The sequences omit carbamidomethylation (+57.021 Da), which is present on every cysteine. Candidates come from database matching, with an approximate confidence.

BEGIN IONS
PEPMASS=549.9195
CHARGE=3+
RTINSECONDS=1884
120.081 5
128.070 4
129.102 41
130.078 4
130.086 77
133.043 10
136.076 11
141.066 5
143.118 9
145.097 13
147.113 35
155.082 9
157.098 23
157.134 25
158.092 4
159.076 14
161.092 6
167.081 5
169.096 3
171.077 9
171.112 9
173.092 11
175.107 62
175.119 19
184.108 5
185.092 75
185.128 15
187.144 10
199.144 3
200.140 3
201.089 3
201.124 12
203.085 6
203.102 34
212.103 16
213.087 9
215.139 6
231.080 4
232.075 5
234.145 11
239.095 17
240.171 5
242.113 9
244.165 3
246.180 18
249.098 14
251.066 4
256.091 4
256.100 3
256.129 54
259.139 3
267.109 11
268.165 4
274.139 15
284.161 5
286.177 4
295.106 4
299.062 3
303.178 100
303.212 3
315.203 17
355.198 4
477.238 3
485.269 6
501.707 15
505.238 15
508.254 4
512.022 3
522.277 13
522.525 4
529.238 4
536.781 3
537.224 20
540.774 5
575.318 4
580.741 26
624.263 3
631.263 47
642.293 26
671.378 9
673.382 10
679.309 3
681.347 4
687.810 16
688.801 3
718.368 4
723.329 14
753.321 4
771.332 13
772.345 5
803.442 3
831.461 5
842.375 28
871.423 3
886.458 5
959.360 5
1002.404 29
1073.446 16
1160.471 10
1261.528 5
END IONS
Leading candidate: TTALTSACAEHSDQR [confident]
Mods: only the fixed ones | Elemental formula: C64H106N22O27S | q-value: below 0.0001 | Observed mass: 1646.737 Da
Interpreted peaks:
| m/z | ion |
|---|---|
| 303.178 | y2 |
| 185.092 | b2-H2O |
| 175.107 | a2 |
| 256.129 | b3-H2O |
| 631.263 | y11 2+ |
| 203.102 | b2 |
| 1002.404 | y8 |
| 842.375 | y7 |
| 580.741 | y10 2+ |
| 642.293 | y5 |
| 157.134 | int AL-CO |
| 537.224 | y9 2+ |
| 175.119 | y1 |
| 687.810 | y12 2+ |
| 1073.446 | y9 |
| 185.128 | int AL |
| 274.139 | b3 |
| 505.238 | y4 |
| 501.707 | y8 2+ |
| 159.076 | int SA |
| 723.329 | y13 2+ |
| 249.098 | int EH-H2O |
| 771.332 | y6 |
| 145.097 | int TA-CO |
| 267.109 | int EH |
| 173.092 | int TA |
| 1160.471 | y10 |
| 187.144 | int LT-CO |
| 133.043 | immonium C(cam) |
| 155.082 | int TA-H2O |
| 215.139 | int LT |
| 1261.528 | y11 |
| 141.066 | int SA-H2O |
| 232.075 | int AC |
| 286.177 | int TAL |
| 753.321 | y6-H2O |
| 268.165 | int TAL-H2O |
| 158.092 | y1-NH3 |
| 201.089 | int AE |

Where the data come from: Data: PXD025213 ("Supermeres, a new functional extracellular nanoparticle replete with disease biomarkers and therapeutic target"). organism=Homo sapiens. Cleaved with trypsin. Data were collected with HCD fragmentation on Q Exactive Plus.